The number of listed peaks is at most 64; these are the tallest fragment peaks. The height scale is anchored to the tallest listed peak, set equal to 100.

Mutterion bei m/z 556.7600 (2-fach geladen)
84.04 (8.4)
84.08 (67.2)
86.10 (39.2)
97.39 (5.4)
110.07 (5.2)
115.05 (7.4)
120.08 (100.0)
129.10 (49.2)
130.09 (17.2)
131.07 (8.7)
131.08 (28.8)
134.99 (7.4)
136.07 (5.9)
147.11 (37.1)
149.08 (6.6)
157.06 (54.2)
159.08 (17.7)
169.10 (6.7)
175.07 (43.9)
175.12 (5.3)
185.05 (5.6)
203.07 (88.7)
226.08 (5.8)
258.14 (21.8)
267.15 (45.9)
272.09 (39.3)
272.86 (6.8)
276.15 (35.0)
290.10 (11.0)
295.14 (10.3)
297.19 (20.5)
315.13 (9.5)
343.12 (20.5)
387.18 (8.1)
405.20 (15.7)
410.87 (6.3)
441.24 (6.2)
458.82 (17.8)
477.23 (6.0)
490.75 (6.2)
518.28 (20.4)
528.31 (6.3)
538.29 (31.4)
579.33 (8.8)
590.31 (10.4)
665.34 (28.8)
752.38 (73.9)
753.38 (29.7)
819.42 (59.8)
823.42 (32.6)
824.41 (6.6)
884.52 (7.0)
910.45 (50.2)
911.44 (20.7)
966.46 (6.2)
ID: SDSASFLEEK
Match probability: 99%
Modified residues: none; Calculated mass: 1111.5033 Da; Error: +1.9 ppm; Bond coverage: 8 of 9; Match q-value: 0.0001; Organism: Saccharomyces cerevisiae
Labelled peaks:
84.04 (8.4) <E-H2O immonium>
84.08 (67.2) <K-NH3 immonium>
86.10 (39.2) <L/I immonium>
97.39 (5.4) <unassigned>
110.07 (5.2) <unassigned>
115.05 (7.4) <unassigned>
120.08 (100.0) <F immonium>
129.10 (49.2) <y1-H2O>
130.09 (17.2) <y1-NH3>
131.07 (8.7) <unassigned>
131.08 (28.8) <int SA-CO>
134.99 (7.4) <unassigned>
136.07 (5.9) <unassigned>
147.11 (37.1) <y1>
149.08 (6.6) <unassigned>
157.06 (54.2) <unassigned>
159.08 (17.7) <int SA>
169.10 (6.7) <unassigned>
175.07 (43.9) <a2>
175.12 (5.3) <unassigned>
185.05 (5.6) <b2-H2O>
203.07 (88.7) <b2>
226.08 (5.8) <unassigned>
258.14 (21.8) <y2-H2O>
267.15 (45.9) <unassigned>
272.09 (39.3) <b3-H2O>
272.86 (6.8) <unassigned>
276.15 (35.0) <y2>
290.10 (11.0) <b3>
295.14 (10.3) <unassigned>
297.19 (20.5) <unassigned>
315.13 (9.5) <unassigned>
343.12 (20.5) <b4-H2O>
387.18 (8.1) <y3-H2O>
405.20 (15.7) <y3>
410.87 (6.3) <unassigned>
441.24 (6.2) <unassigned>
458.82 (17.8) <unassigned>
477.23 (6.0) <int SFLE>
490.75 (6.2) <unassigned>
518.28 (20.4) <y4>
528.31 (6.3) <unassigned>
538.29 (31.4) <unassigned>
579.33 (8.8) <unassigned>
590.31 (10.4) <unassigned>
665.34 (28.8) <y5>
752.38 (73.9) <y6>
753.38 (29.7) <unassigned>
819.42 (59.8) <unassigned>
823.42 (32.6) <y7>
824.41 (6.6) <unassigned>
884.52 (7.0) <unassigned>
910.45 (50.2) <y8>
911.44 (20.7) <unassigned>
966.46 (6.2) <unassigned>

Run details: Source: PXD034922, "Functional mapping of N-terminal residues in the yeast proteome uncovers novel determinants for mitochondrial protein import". Sample source (organism): Saccharomyces cerevisiae. Experimental condition: strain: BY4741; material: cells; genotype: NAT3-protein A tagged; treatment: bait Nat3p (NatB); extract: IgG affinity purification of translating ribosomes (sel-TRAP). Digestion protease: trypsin. The peptide ions were fragmented by HCD; the mass spectrometer was Q Exactive.